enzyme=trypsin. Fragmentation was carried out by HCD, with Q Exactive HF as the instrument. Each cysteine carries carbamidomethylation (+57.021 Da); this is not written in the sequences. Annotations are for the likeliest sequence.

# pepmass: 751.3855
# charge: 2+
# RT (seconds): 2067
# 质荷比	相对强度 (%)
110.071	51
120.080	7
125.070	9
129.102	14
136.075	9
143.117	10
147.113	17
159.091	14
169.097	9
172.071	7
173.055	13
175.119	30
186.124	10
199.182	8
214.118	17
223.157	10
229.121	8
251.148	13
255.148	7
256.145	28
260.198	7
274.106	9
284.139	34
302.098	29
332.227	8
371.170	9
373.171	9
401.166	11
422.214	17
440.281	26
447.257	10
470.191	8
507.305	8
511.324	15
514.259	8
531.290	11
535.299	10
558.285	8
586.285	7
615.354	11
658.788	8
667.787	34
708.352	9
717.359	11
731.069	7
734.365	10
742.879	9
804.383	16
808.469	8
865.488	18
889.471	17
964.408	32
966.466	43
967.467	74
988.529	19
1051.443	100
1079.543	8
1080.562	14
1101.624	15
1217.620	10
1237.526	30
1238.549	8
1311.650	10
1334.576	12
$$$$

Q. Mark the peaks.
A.
y1 +K 147.113
y3 +GK 332.227
y4 +N[Deamidated] 447.257
y8 889.471
y9 +V 988.529
y10 +L 1101.624
b2 +GD 173.055
b3 +E 302.098
b4 +V 401.166
b5 +L 514.259
y1-H2O 129.102
y5-H2O 558.285
a3 274.106
a4 373.171
precursor-NH3(2+) 742.879

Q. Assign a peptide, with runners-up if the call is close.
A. GDEVLVELAEN[Deamidated]GKK
Reliability: 98%

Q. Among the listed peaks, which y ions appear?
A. y1, y3, y4, y8, y9 and y10.

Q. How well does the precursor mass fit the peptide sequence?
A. The error is -7.1 ppm relative to the theoretical m/z of 751.3909.